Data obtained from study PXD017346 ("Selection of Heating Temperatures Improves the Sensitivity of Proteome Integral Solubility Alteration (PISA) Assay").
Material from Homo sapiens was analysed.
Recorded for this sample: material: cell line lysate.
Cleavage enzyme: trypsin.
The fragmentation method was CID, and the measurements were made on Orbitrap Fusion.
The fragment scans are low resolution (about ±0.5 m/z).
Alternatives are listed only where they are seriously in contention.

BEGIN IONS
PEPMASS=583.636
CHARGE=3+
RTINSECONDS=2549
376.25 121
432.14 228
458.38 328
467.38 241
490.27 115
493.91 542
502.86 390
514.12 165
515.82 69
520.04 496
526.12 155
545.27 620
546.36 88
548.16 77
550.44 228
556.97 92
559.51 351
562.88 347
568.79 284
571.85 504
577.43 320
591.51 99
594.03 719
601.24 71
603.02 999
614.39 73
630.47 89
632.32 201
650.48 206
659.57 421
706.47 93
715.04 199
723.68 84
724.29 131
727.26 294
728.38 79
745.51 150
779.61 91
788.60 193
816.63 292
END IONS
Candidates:
1. (ac)-MEEISLANLDTNK(tmt), probability 0.99
Modifications: acetylation on the N-terminus and a TMT 6/10/11-plex tag on K13
Formula: C71[13C]4H126N17[15N]O27S
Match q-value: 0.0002
Protein match: Ataxin-7-like protein 3B (ATXN7L3B, Q96GX2)
Peaks accounted for:
mz,ion
376.25,y1
432.14,b3
467.38,y6^2
490.27,y2
502.86,y7^2
545.27,b4
546.36,b4 iso1
559.51,y8^2
591.51,y3
603.02,y9^2
614.39,b5-18
630.47,b11^2
632.32,b5
659.57,y10^2
706.47,y4
724.29,y11^2
745.51,b6
788.60,y12^2
816.63,b7